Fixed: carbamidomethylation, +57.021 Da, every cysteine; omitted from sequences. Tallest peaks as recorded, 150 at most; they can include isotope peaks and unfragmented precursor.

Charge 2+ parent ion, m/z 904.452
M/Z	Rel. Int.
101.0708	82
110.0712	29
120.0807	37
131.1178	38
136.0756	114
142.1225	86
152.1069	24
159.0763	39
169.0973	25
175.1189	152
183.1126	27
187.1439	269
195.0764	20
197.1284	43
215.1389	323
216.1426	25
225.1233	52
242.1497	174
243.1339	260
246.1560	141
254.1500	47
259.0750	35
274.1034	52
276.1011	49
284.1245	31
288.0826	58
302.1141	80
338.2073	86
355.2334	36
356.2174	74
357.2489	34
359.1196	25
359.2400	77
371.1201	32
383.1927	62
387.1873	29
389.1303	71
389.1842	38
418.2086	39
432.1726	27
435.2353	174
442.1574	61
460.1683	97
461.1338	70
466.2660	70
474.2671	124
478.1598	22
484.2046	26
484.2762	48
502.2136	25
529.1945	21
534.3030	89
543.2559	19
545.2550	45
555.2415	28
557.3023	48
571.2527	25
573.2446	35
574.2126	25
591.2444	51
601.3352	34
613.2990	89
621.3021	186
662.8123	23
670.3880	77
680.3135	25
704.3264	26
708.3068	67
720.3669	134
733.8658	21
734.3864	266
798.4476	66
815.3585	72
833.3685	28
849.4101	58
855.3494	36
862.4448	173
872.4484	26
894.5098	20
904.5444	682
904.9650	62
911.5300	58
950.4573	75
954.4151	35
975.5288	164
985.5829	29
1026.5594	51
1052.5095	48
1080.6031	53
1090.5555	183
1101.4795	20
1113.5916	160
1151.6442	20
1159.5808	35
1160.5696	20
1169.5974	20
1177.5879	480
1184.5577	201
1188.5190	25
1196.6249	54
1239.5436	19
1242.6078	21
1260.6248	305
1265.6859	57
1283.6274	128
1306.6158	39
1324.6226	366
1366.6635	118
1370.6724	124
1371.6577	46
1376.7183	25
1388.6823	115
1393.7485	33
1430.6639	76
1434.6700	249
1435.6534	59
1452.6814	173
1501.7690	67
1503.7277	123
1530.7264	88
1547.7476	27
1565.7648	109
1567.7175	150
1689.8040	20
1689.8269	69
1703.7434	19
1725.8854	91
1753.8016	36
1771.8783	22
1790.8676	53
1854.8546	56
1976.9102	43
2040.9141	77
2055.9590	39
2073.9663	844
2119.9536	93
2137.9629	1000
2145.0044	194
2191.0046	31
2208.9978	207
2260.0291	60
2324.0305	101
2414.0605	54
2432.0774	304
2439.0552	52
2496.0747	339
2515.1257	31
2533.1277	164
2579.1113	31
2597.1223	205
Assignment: ELLQM(+15.99)SDLQLM(+15.99)DIAR
ID confidence: 99%
Also possible: nothing close
PTMs: oxidation on M5 and oxidation on M11 | Calculated mass: 1806.8856 Da | Neutral mass: 1806.889 Da
Fragment annotation: 101.0708 immonium Q, 175.1189 y1, 215.1389 a2, 216.1426 a2 isotope, 225.1233 b2-H2O, 243.1339 b2, 246.1560 y2, 338.2073 b3-H2O, 355.2334 LLQ internal, 356.2174 b3, 359.2400 y3, 389.1842 LQM(+15.99) internal, 466.2660 b4-H2O, 474.2671 y4, 478.1598 QM(+15.99)SD internal, 484.2762 b4, 557.3023 y5-CH4SO, 613.2990 b5-H2O, 621.3021 y5, 662.8123 y11^2, 670.3880 y6-CH4SO, 734.3864 y6, 798.4476 y7-CH4SO, 815.3585 b7-H2O, 833.3685 b7, 862.4448 y7, 872.4484 parent-CH4SO^2, 911.5300 y8-CH4SO, 975.5288 y8, 1026.5594 y9-CH4SO, 1090.5555 y9, 1113.5916 y10-CH4SO, 1159.5808 y10-H2O, 1160.5696 y10-NH3, 1169.5974 b10-H2O, 1177.5879 y10, 1260.6248 y11-CH4SO, 1306.6158 y11-H2O, 1324.6226 y11, 1388.6823 y12-CH4SO, 1434.6700 y12-H2O, 1435.6534 y12-NH3, 1452.6814 y12, 1501.7690 y13-CH4SO, 1547.7476 y13-H2O, 1565.7648 y13

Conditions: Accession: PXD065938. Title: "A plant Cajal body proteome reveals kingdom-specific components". The sample was obtained from Nicotiana benthamiana. The proteins were cleaved with trypsin. These are deconvoluted peaks, so an ion of higher charge, the precursor included, can appear at its 1+ m/z.